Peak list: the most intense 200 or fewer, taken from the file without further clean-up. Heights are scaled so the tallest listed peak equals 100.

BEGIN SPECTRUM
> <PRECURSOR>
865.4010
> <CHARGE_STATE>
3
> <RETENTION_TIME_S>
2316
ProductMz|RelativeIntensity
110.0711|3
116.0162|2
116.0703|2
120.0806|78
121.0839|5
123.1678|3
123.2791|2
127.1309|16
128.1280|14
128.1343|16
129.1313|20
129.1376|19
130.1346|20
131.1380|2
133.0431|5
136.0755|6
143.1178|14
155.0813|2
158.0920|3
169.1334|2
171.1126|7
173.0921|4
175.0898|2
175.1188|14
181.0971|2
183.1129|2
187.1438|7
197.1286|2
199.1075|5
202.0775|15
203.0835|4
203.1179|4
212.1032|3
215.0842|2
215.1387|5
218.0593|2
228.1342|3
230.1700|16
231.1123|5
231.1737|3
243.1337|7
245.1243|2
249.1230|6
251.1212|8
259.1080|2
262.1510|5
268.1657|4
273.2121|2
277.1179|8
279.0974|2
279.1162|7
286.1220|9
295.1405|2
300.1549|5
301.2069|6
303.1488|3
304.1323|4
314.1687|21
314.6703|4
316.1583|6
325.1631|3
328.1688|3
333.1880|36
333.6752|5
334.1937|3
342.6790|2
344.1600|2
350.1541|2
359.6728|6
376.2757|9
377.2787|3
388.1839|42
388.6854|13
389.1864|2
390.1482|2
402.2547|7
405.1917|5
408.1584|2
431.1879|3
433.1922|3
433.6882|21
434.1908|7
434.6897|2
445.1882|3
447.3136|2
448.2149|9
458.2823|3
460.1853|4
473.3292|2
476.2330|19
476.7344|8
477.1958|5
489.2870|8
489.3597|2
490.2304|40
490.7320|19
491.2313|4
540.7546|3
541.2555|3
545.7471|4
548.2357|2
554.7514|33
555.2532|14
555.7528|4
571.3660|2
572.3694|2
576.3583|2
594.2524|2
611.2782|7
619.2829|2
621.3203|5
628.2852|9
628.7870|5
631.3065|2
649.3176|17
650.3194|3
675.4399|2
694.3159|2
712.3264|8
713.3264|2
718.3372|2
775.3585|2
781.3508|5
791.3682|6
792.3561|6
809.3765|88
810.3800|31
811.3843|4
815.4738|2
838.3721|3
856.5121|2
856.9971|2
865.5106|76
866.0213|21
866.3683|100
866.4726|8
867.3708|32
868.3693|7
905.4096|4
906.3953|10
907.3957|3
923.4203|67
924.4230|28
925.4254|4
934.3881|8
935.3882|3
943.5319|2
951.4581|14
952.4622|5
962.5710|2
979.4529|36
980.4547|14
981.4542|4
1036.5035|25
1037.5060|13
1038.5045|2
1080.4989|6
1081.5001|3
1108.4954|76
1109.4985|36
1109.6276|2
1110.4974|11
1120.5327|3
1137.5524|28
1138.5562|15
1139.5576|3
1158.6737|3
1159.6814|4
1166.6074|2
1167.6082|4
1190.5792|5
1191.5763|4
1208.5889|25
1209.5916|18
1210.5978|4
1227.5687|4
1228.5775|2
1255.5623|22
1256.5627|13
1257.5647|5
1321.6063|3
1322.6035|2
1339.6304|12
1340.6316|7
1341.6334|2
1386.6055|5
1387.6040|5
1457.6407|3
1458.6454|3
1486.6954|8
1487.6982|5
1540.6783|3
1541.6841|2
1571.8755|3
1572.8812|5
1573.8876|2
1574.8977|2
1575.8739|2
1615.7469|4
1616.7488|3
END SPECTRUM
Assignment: (tmt)-ATSC(cam)C(cam)GIEFMATLNPTYDASR (99%)
Modifications: a TMT 6/10/11-plex tag on the N-terminus, carbamidomethylation on C4 and carbamidomethylation on C5; Monoisotopic mass: 2593.1814 Da; Error: -0.1 ppm; Cleavages seen: 18 of 20; Neutral mass: 2593.181 Da; Peptide ends: one end was not made by the enzyme; Order not fixed by the main ion series: C5-I7
Ion assignments:
m/z 175.1188: y1
m/z 262.1510: y2
m/z 333.1880: y3
m/z 448.2149: y4
m/z 611.2782: y5
m/z 712.3264: y6
m/z 809.3765: y7
m/z 405.1917: y7++
m/z 923.4203: y8
m/z 1036.5035: y9
m/z 1137.5524: y10
m/z 1208.5889: y11
m/z 1339.6304: y12
m/z 1486.6954: y13
m/z 1615.7469: y14
m/z 301.2069: b1
m/z 402.2547: b2
m/z 489.2870: b3
m/z 649.3176: b4
m/z 979.4529: b7
m/z 1108.4954: b8
m/z 1255.5623: b9
m/z 1386.6055: b10
m/z 1457.6407: b11
m/z 158.0920: y1-NH3
m/z 245.1243: y2-NH3
m/z 316.1583: y3-NH3
m/z 431.1879: y4-NH3
m/z 594.2524: y5-NH3
m/z 694.3159: y6-H2O
m/z 791.3682: y7-H2O
m/z 792.3561: y7-NH3
m/z 905.4096: y8-H2O
m/z 906.3953: y8-NH3
m/z 1120.5327: y10-NH3
m/z 1190.5792: y11-H2O
m/z 631.3065: b4-H2O
m/z 1540.6783: b12-H2O
m/z 273.2121: a1
m/z 621.3203: a4
m/z 951.4581: a7
m/z 1080.4989: a8
m/z 1227.5687: a9
m/z 143.1178: int GI-CO
m/z 155.0813: int AT-H2O
m/z 171.1126: int GI
m/z 173.0921: int AT
m/z 175.0898: int MA-CO
m/z 181.0971: int PT-H2O
m/z 187.1438: int TL-CO
m/z 197.1286: int TL-H2O
m/z 199.1075: int PT
m/z 203.0835: int MA
m/z 212.1032: int NP
m/z 215.1387: int TL
m/z 218.0593: int C(cam)G
m/z 228.1342: int LN
m/z 243.1337: int IE
m/z 249.1230: int EF-CO
m/z 251.1212: int FM-CO
m/z 259.1080: int EF-H2O
m/z 277.1179: int EF
m/z 279.0974: int YD
m/z 279.1162: int FM
m/z 286.1220: int MAT-H2O
m/z 300.1549: int GIE
m/z 304.1323: int MAT
m/z 350.1541: int FMA
m/z 390.1482: int EFM-H2O
m/z 408.1584: int EFM
m/z 460.1853: int C(cam)GIE
m/z 477.1958: int PTYD
m/z 548.2357: int PTYDA
m/z 120.0806: imm. F
m/z 133.0431: imm. C(cam)
m/z 136.0755: imm. Y
m/z 230.1700: cleaved tag
m/z 127.1309: tag reporter
m/z 128.1280: tag reporter
m/z 128.1343: tag reporter
m/z 129.1313: tag reporter
m/z 129.1376: tag reporter
m/z 130.1346: tag reporter
m/z 131.1380: tag reporter
m/z 121.0839: imm. F M+1
m/z 231.1737: cleaved tag M+1
m/z 334.1937: y3 M+1
m/z 650.3194: b4 M+1
m/z 713.3264: y6 M+1
m/z 810.3800: y7 M+1
m/z 811.3843: y7 M+2
m/z 907.3957: y8-NH3 M+1
m/z 924.4230: y8 M+1
m/z 925.4254: y8 M+2
m/z 952.4622: a7 M+1
m/z 980.4547: b7 M+1
m/z 981.4542: b7 M+2
m/z 1037.5060: y9 M+1
m/z 1038.5045: y9 M+2
m/z 1081.5001: a8 M+1
m/z 1109.4985: b8 M+1
m/z 1110.4974: b8 M+2
m/z 1138.5562: y10 M+1
m/z 1139.5576: y10 M+2
m/z 1191.5763: y11-H2O M+1
m/z 1209.5916: y11 M+1
m/z 1210.5978: y11 M+2
m/z 1228.5775: a9 M+1
m/z 1256.5627: b9 M+1
m/z 1257.5647: b9 M+2
m/z 1340.6316: y12 M+1
m/z 1341.6334: y12 M+2
m/z 1387.6040: b10 M+1
m/z 1458.6454: b11 M+1
m/z 1487.6982: y13 M+1
m/z 1541.6841: b12-H2O M+1
m/z 1616.7488: y14 M+1

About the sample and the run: Origin (species): Chryseobacterium sp. P567. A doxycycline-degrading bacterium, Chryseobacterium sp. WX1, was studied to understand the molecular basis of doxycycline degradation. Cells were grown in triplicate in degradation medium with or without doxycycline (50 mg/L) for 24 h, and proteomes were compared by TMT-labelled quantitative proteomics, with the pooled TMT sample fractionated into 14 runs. Conditions of this sample: strain: WX1; material: cells; time: 24 h; medium: doxycycline degradation medium. Proteins were subjected to digestion with trypsin. These are HCD spectra acquired on Orbitrap Exploris 480.